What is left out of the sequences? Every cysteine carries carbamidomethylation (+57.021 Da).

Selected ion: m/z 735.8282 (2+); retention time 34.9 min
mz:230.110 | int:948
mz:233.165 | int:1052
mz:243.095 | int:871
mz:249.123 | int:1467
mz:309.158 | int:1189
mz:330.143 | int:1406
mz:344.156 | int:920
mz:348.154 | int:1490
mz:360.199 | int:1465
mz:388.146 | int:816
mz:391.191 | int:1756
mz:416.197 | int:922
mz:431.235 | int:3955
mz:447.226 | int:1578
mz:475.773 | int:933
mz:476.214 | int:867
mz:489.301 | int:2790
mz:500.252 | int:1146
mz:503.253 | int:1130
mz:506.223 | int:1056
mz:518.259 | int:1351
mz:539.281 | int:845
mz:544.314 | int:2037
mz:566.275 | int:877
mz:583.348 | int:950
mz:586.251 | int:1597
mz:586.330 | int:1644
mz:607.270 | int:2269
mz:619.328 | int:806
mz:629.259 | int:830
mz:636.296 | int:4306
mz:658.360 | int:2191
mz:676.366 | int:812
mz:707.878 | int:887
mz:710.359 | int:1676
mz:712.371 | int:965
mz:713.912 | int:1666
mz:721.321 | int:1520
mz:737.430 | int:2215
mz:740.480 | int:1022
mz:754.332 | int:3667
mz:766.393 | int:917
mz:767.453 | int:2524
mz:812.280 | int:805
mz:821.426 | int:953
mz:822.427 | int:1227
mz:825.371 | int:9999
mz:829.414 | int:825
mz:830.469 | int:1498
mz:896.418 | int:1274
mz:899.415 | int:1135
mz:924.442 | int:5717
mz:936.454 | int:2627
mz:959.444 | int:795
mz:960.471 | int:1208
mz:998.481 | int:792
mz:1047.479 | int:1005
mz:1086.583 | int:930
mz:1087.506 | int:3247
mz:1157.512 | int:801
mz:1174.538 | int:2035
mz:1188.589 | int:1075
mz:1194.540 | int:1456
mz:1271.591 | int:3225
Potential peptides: {"EFEEDYNLAANR": "very strong, 99%"}
PTMs: none
Formula: C63H91N17O24
Mass error: -0.3 ppm
Share of listed intensity explained: 17%
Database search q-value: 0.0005
Order taken from the database: E1-F2, A10-R12
Fragment matches: 249.123 -> a2; 360.199 -> y3; 388.146 -> b3-H2O; 431.235 -> y4; 544.314 -> y5; 658.360 -> y6; 821.426 -> y7; 936.454 -> y8; 1047.479 -> y9-H2O; 1194.540 -> y10

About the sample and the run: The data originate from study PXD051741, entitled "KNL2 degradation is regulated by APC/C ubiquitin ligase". The origin of the sample is Arabidopsis thaliana. Conditions of this sample: extract: IgG bead affinity purification, in-gel tryptic digest. The proteins underwent trypsin digestion. The data come from maXis.